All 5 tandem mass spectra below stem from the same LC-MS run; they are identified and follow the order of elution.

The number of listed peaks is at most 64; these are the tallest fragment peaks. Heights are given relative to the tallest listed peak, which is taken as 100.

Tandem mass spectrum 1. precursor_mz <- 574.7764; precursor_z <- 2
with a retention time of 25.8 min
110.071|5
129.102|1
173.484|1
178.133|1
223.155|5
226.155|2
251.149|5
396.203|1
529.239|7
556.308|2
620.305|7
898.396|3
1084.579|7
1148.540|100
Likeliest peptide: HLYDPKM[+15.9949]QT
Probability correct: 90%
Alternative assignments: nothing close
Elemental formula: C50H77N13O16S
From protein: Calponin-3 (CNN3, Q15417)
Peak assignments: 110.071 -> imm. H, 223.155 -> a2, 251.149 -> b2, 396.203 -> b3-H2O, 529.239 -> b4, 556.308 -> y5-CH4SO, 620.305 -> y5, 898.396 -> y7, 1148.540 -> parent

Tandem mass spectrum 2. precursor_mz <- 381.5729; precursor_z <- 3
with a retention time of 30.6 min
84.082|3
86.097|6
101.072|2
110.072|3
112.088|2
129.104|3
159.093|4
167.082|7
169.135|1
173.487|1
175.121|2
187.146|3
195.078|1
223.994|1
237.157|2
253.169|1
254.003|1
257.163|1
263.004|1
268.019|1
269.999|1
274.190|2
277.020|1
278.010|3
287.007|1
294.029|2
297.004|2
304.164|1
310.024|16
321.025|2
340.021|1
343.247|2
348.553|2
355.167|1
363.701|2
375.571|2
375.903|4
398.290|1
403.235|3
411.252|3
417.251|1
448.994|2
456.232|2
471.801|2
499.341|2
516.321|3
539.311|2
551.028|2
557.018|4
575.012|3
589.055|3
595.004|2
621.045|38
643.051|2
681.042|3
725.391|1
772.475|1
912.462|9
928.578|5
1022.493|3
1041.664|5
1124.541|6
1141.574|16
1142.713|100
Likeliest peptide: TLRKQIERV
Probability correct: 90%
Alternative assignments: nothing close
Elemental formula: C49H91N17O14
From protein: Probable tRNA methyltransferase 9B (TRMT9B, Q9P272)
Peak assignments: 84.082 -> imm. K-NH3, 86.097 -> imm. L/I, 101.072 -> imm. Q, 112.088 -> imm. R-NH3, 187.146 -> a2, 257.163 -> y2-NH3, 274.190 -> y2, 343.247 -> a3, 375.571 -> parent-H2O 3+, 375.903 -> parent-NH3 3+, 403.235 -> y3, 499.341 -> b4, 516.321 -> y4, 772.475 -> y6, 928.578 -> y7, 1041.664 -> y8, 1142.713 -> parent

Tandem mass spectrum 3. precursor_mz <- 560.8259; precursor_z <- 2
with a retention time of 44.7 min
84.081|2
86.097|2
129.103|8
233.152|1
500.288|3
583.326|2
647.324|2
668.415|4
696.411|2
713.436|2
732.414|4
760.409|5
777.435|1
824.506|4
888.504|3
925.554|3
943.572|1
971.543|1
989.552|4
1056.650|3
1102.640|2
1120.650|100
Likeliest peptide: RLTEM[+15.9949]LKTI
Probability correct: 90%
Alternative assignments: nothing close
Elemental formula: C48H89N13O15S
From protein: Midasin (MDN1, Q9NU22)
Peak assignments: 84.081 -> imm. K-NH3, 86.097 -> imm. L/I, 233.152 -> y2, 500.288 -> b4, 583.326 -> b5-CH4SO, 647.324 -> b5, 696.411 -> b6-CH4SO, 732.414 -> a6, 760.409 -> b6, 824.506 -> b7-CH4SO, 888.504 -> b7, 925.554 -> b8-CH4SO, 971.543 -> b8-H2O, 989.552 -> b8, 1120.650 -> parent

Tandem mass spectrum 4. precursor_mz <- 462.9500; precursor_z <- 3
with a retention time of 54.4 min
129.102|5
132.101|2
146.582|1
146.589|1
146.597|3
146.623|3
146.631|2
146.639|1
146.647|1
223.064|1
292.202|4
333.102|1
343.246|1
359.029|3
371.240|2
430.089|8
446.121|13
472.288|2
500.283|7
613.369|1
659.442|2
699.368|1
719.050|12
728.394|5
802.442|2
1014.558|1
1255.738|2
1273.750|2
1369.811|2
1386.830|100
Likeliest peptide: RTIELDGKTIKL
Probability correct: 90%
Alternative assignments: nothing close
Elemental formula: C61H111N17O19
Peak assignments: 132.101 -> y1, 343.246 -> a3, 371.240 -> b3, 472.288 -> a4, 500.283 -> b4, 613.369 -> b5, 659.442 -> y6, 728.394 -> b6, 1014.558 -> b9, 1255.738 -> b11, 1386.830 -> parent

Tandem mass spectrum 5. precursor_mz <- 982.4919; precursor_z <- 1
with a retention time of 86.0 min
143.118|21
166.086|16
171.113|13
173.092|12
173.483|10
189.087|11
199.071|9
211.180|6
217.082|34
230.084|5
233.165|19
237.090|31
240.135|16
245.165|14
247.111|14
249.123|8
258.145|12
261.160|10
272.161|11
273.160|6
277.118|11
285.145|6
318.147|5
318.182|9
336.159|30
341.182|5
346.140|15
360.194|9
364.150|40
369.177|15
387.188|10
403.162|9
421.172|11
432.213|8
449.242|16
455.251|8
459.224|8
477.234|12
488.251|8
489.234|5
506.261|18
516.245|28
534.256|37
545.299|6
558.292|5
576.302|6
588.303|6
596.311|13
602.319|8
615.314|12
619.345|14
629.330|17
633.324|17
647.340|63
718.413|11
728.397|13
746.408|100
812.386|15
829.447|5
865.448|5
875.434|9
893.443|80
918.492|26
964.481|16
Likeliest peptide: GISEFIVM[+15.9949]A
Probability correct: 99%
Alternative assignments: nothing close
Elemental formula: C44H71N9O14S
From protein: NHP2-like protein 1 (SNU13, P55769)
Peak assignments: 143.118 -> a2, 171.113 -> b2, 173.092 -> y2-CH4SO, 189.087 -> SE-CO internal, 199.071 -> SE-H2O internal, 217.082 -> SE internal, 233.165 -> FI-CO internal, 237.090 -> y2, 247.111 -> VM[+15.9949] internal, 249.123 -> EF-CO internal, 258.145 -> b3, 261.160 -> FI internal, 272.161 -> y3-CH4SO, 277.118 -> EF internal, 318.147 -> y3-H2O, 336.159 -> y3, 346.140 -> SEF-H2O internal, 360.194 -> IVM[+15.9949] internal, 364.150 -> SEF internal, 369.177 -> b4-H2O, 387.188 -> b4, 449.242 -> y4, 477.234 -> ISEF internal, 506.261 -> a5, 516.245 -> b5-H2O, 534.256 -> b5, 596.311 -> y5, 619.345 -> a6, 629.330 -> b6-H2O, 647.340 -> b6, 718.413 -> a7, 728.397 -> b7-H2O, 746.408 -> b7, 812.386 -> y7, 829.447 -> b8-CH4SO, 865.448 -> a8, 875.434 -> b8-H2O, 893.443 -> b8, 918.492 -> parent-CH4SO, 964.481 -> parent-H2O

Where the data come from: Organism of origin: Homo sapiens. Conditions of this sample: run type: fraction series; strain: SK-N-MC expressing HLA-A*02:01; material: cells; health: Ewing sarcoma; treatment: untreated; extract: HLA class I peptides (bb7.2 immunoprecipitation); fraction: 3. No digest: the peptides were measured without adding a protease. Data were collected on Orbitrap Fusion.